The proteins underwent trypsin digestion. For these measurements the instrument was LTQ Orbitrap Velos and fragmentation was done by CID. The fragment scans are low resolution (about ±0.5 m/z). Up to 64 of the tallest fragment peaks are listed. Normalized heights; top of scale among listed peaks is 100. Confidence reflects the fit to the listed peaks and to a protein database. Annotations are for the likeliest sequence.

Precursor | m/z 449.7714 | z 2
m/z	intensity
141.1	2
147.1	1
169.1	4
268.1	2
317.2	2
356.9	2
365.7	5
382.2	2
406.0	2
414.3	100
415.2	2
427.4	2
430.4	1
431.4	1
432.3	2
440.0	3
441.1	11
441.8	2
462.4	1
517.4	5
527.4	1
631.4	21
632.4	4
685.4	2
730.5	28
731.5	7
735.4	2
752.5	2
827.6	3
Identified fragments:
141.1,a2
169.1,b2
268.1,b3
317.2,y3
365.7,y7^2
382.2,b4
414.3,y8^2
441.1,parent-H2O^2
517.4,y5
631.4,y6
632.4,y6+i
730.5,y7
731.5,y7+i
752.5,b8
827.6,y8
Peptide call: APVNSLGIK
Assignment confidence: almost certain, 99%
Alternative assignments: none
Formula: C40H71N11O12
Monoisotopic mass: 897.5284 Da
Error: -0.1 ppm
Share of listed intensity explained: 89%
Cleavages seen: 6 of 8